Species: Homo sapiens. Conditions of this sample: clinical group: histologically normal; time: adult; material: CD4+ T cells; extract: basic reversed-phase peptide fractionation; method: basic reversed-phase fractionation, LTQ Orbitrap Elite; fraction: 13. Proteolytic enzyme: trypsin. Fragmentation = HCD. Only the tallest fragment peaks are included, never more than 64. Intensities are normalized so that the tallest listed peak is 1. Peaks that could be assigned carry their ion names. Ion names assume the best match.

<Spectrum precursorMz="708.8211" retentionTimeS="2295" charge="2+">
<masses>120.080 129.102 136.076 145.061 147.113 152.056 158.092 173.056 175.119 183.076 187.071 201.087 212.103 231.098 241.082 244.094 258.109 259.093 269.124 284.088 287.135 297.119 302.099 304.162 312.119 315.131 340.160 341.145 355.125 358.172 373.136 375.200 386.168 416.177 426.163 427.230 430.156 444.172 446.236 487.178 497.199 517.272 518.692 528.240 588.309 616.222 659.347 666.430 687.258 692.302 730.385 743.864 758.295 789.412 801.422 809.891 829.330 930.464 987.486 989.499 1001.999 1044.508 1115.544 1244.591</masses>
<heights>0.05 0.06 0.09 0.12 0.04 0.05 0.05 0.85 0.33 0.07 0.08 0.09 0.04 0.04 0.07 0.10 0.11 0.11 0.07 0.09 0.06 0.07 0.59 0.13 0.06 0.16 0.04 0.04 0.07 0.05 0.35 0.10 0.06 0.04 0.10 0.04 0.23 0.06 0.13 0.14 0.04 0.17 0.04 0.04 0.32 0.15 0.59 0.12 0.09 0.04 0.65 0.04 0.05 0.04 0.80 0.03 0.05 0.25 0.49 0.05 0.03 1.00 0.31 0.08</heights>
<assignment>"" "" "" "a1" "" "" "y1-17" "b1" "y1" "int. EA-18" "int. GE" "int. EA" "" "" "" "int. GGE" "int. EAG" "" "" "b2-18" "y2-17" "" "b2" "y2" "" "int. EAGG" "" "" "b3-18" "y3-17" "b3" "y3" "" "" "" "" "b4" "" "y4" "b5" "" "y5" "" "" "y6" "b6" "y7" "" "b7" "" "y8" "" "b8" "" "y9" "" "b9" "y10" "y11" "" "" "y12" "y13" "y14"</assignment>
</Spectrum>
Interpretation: (carb)-EEAGGEAAAAAAAER (confidence 0.99)
Modifications: carbamylation on the N-terminus; Formula: C55H89N19O25; Calculated mass: 1415.6277 Da; Backbone bonds with an ion: 14 of 14; Organism: Homo sapiens; Measured neutral mass: 1415.628 Da; Order not shown by the fragments: none